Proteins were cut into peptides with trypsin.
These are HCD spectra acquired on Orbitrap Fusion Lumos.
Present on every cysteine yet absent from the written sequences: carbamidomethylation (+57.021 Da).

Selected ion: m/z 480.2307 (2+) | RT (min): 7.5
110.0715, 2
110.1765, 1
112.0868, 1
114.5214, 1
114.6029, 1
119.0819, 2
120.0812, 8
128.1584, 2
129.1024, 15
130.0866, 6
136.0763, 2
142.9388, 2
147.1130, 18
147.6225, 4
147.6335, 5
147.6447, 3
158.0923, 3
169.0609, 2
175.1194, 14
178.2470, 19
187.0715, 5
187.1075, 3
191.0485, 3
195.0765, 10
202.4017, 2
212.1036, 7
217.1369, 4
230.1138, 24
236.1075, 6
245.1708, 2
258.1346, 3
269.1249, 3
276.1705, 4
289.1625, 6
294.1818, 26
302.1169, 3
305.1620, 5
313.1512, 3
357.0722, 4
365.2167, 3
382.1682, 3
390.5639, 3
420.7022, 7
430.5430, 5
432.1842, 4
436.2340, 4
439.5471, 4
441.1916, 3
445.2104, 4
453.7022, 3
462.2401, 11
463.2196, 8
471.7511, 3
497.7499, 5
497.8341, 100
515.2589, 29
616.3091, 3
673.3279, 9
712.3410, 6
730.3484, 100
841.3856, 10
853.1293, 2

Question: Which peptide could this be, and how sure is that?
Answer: TQGGTPENR
Certainty: high, 99%

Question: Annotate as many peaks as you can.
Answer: y7 (730.3484), y4 (515.2589), b2 (230.1138), y1 (175.1194), y8-NH3 (841.3856), y6 (673.3279), b2-H2O (212.1036), y8-H2O++ (420.7022), y2 (289.1625), y7-H2O (712.3410), y1-NH3 (158.0923), y4++ (258.1346), y5 (616.3091), int. GGTP (313.1512), b3-H2O (269.1249), imm R-NH3 (112.0868)